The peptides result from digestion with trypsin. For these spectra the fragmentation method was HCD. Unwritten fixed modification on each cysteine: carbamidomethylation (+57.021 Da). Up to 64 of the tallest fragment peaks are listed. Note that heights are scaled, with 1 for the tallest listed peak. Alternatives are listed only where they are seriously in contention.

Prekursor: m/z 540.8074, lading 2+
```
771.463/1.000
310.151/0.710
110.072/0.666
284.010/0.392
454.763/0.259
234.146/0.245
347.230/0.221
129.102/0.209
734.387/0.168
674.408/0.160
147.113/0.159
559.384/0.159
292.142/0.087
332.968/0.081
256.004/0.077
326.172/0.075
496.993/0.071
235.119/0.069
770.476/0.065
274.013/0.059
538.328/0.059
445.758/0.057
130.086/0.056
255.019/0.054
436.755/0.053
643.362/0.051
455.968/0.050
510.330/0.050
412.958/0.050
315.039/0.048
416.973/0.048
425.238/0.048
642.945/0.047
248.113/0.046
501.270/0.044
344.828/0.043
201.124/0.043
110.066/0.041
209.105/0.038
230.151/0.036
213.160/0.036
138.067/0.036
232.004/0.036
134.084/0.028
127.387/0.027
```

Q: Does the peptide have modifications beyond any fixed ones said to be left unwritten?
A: Yes, namely deamidation on N5.

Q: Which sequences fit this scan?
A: {"TAHPN(deam)LVLSK": "99%"}

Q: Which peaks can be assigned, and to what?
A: y1 = 147.113 | y2 = 234.146 | y3 = 347.230 | y5 = 559.384 | y6 = 674.408 | y7 = 771.463 | y8²⁺ = 454.763 | b3 = 310.151 | b7 = 734.387 | y1-H2O = 129.102 | y1-NH3 = 130.086 | y8-H2O²⁺ = 445.758 | b3-H2O = 292.142 | int. LS = 201.124 | int. AH = 209.105 | int. LV = 213.160 | int. HP = 235.119 | int. PN(deam)L = 326.172 | int. PN(deam)LV = 425.238 | int. PN(deam)LVL = 538.328 | imm H = 110.072

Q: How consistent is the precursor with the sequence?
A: The deviation from the calculated m/z of 540.8060 is +2.5 ppm.

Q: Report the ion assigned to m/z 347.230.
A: What appears at m/z 347.230 is y3, namely the last 3 residues (LSK), charge 1+.